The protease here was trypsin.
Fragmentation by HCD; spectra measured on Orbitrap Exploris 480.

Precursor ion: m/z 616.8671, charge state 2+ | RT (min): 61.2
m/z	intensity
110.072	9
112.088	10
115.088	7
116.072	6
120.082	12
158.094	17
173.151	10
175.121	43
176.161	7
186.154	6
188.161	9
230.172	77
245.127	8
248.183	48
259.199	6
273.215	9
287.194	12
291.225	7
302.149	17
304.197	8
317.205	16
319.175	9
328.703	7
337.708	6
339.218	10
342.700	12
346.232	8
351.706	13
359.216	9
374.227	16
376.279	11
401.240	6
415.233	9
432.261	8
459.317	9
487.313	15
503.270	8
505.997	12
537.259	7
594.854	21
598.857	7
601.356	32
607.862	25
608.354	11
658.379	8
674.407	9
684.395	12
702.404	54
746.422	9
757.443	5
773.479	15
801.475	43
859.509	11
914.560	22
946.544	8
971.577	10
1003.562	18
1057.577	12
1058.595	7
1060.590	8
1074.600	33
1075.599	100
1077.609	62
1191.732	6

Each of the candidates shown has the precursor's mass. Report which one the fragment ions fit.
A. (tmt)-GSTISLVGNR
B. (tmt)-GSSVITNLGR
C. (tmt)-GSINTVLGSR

C

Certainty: confident, 99%
What each peak is: y1+ = 175.121; y3+ = 319.175; y4+ = 432.261; y7+ = 746.422; y8+ = 859.509; y9+ = 946.544; b1+ = 287.194; b2+ = 374.227; b3+ = 487.313; b4+ = 601.356; b5+ = 702.404; b6+ = 801.475; b7+ = 914.560; b8+ = 971.577; y1-NH3+ = 158.094; y2-NH3+ = 245.127; y3-NH3+ = 302.149; y4-NH3+ = 415.233; b5-H2O+ = 684.395; a1+ = 259.199; a2+ = 346.232; a3+ = 459.317; a5+ = 674.407; a6+ = 773.479; precursor-H2O++ = 607.862; precursor-NH3++ = 608.354; imm(R-NH3) = 112.088; intact tag = 230.172